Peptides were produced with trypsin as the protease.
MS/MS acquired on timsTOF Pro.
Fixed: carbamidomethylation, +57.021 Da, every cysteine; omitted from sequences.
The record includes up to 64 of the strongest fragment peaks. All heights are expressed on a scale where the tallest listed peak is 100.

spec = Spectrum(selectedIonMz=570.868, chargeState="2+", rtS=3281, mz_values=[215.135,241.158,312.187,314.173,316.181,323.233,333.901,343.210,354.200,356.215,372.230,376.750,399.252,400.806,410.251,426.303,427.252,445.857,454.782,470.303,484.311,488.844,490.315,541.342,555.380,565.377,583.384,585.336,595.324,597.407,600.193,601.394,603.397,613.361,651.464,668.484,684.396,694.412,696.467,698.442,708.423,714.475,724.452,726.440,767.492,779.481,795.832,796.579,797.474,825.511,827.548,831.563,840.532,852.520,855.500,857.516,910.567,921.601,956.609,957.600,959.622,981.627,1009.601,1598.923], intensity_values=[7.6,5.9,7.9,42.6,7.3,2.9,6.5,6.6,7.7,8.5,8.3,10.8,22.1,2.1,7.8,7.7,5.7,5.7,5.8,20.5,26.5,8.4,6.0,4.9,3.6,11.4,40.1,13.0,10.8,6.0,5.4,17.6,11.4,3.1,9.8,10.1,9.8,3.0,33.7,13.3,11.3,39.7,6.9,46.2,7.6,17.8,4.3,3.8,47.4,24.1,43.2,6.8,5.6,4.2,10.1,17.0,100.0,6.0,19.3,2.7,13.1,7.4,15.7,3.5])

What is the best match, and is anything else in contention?
ALEIIKELVL
Estimated confidence: 99%

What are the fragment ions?
b3	314.173
b4	427.252
internal-EIIK	484.311
y5-H2O	583.384
y5	601.394
y6-H2O	696.467
y6	714.475
b7-H2O	779.481
b7	797.474
y7	827.548
b8	910.567
y8	956.609